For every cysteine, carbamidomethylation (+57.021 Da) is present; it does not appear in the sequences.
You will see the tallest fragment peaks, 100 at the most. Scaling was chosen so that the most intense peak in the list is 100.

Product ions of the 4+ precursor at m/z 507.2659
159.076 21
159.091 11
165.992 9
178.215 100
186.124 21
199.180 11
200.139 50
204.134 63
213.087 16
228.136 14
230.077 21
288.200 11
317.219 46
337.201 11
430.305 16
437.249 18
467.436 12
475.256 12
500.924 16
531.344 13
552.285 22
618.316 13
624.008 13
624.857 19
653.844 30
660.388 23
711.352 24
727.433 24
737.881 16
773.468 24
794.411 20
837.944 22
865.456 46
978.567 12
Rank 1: GTNDMK[+114.0429]QQHVIETLIGK
How sure: confident, 99%
Other candidates: none
Modifications: a diglycine remnant of ubiquitin on K6
Elemental formula: C85H144N26O29S
Calculated mass: 2025.0313 Da
Explained intensity: 32%
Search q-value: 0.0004
Protein match: T-complex protein 1 subunit epsilon (CCT5, P48643)
Location: 497-513
Fragment assignments: 204.13 [y2 +GK], 317.22 [y3 +I], 430.31 [y4 +L], 531.34 [y5 +T], 660.39 [y6 +E], 773.47 [y7 +I], 337.20 [y9^3 +HV], 159.08 [b2 +GT], 186.12 [y2-18], 624.86 [y11-17^2]

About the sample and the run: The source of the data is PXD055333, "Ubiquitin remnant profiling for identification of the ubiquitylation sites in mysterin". The sample originates from Homo sapiens. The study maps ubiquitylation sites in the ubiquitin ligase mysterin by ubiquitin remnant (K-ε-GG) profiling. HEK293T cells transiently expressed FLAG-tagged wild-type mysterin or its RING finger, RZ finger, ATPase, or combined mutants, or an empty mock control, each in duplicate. Conditions of this sample: strain: HEK293T; material: cells; genotype: mysterin RING finger mutant (H4014N) overexpression; extract: K-ε-GG ubiquitin remnant peptide enrichment. Peptides were generated by digestion with trypsin. Instrument: Orbitrap Fusion Lumos, HCD.